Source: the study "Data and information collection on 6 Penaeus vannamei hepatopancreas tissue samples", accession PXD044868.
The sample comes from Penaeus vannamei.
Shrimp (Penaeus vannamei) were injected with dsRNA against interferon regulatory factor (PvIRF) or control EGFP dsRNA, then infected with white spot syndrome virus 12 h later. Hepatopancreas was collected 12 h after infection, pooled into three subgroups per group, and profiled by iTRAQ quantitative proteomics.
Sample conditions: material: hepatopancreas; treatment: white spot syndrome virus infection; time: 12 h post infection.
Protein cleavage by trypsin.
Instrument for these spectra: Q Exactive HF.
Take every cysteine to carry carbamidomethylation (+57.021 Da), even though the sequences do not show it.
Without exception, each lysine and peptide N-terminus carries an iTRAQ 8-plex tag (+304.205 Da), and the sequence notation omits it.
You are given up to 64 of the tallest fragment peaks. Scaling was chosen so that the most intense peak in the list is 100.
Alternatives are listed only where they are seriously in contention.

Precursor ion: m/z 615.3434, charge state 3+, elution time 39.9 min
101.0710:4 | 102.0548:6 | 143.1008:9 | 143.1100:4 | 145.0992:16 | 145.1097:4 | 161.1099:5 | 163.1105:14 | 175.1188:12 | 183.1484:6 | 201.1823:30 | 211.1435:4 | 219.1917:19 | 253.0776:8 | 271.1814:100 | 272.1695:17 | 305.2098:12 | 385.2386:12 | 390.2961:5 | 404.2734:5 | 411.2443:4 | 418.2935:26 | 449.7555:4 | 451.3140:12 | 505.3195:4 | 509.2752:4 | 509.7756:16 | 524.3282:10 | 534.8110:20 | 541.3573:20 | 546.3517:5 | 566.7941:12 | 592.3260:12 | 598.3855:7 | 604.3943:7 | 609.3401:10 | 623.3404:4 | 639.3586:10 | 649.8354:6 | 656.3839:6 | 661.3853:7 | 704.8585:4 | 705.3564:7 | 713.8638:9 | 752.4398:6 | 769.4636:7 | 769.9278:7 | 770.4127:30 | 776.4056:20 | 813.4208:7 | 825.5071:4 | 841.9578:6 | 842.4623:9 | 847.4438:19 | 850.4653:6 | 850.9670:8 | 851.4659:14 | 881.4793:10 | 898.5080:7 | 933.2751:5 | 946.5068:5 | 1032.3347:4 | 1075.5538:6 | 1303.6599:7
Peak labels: 271.1814 y4++; 418.2935 b1; 534.8110 y9++; 541.3573 y4; 776.4056 b4; 847.4438 b5; 272.1695 y2; 305.2098 intact tag; 175.1188 y1; 385.2386 y6++; 592.3260 y10++; 881.4793 y7-NH3; 524.3282 y4-NH3; 639.3586 y5-NH3; 609.3401 parent-H2O+++; 713.8638 y12++; 705.3564 y12-NH3++; 661.3853 b3; 769.4636 y6; 898.5080 y7; 1303.6599 b9; 1075.5538 b7; 649.8354 y11++; 752.4398 y6-NH3; 102.0548 E immonium; 656.3839 y5; 946.5068 b6; 546.3517 b2; 390.2961 a1; 449.7555 y7++; 411.2443 y3-NH3; 101.0710 Q immonium; 704.8585 y12-H2O++
Putative IDs:
1) IQDDAVELDLRPR: 99%
Formula: C72[13C]7H134N23[15N]O26; Theoretical neutral mass: 1843.0106 Da; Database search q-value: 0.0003; Protein's organism: Penaeus vannamei; Neutral mass: 1843.008 Da; Order not shown by the fragments: L10-R11